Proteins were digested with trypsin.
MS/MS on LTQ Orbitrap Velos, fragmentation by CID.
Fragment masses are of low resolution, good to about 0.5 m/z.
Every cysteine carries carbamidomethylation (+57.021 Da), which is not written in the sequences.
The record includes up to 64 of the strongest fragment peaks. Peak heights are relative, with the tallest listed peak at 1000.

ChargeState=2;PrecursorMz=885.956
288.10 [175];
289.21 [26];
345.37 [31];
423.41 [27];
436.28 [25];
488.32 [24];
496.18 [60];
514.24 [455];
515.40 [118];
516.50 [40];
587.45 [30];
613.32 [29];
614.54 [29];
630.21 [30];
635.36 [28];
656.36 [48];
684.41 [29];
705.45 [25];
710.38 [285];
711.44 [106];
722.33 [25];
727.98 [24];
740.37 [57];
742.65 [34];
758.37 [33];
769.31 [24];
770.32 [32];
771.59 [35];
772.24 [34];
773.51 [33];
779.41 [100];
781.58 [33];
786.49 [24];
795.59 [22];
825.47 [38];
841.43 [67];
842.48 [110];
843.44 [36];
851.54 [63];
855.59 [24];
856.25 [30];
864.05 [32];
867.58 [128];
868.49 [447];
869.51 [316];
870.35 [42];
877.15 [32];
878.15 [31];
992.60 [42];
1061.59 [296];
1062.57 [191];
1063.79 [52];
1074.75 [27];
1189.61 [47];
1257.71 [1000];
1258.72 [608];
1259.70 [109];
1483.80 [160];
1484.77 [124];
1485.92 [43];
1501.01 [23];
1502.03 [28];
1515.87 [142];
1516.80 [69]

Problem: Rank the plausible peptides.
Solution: RVPPVDDNPAPVPEPTA, 0.99

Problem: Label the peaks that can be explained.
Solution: 288.10 [y3]; 514.24 [y5]; 515.40 [y5 M+1]; 613.32 [y6]; 710.38 [y7]; 711.44 [y7 M+1]; 779.41 [b7]; 781.58 [y8]; 877.15 [precursor-18^2]; 992.60 [y10]; 1061.59 [b10]; 1062.57 [b10 M+1]; 1257.71 [b12]; 1258.72 [b12 M+1]; 1483.80 [b14]; 1484.77 [b14 M+1]; 1515.87 [y15]; 1516.80 [y15 M+1]

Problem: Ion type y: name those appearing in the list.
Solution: y3, y5, y6, y7, y8, y10 and y15.